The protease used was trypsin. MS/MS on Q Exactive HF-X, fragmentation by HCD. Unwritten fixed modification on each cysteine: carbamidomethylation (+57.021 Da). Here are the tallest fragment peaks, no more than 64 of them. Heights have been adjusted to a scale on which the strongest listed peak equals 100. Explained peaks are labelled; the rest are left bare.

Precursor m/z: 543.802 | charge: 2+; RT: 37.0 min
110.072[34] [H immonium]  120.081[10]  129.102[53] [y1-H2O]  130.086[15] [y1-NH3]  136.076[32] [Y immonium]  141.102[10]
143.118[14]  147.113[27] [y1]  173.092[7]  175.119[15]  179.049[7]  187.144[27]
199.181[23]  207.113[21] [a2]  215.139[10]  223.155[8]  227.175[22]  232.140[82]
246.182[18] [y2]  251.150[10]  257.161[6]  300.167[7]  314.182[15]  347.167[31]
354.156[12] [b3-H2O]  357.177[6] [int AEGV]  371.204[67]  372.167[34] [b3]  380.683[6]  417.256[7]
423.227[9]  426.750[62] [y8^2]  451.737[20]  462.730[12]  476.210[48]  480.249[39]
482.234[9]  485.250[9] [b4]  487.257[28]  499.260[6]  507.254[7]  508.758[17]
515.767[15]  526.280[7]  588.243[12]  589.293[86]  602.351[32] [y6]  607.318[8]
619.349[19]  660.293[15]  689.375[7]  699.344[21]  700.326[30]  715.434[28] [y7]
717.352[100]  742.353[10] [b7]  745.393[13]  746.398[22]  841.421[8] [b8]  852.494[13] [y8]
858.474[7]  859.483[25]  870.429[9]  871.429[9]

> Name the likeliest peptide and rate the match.
AYHLAEGVVK
Probability correct: 99%

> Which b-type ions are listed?
b3, b4, b7 and b8.

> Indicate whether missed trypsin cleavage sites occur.
The peptide contains none.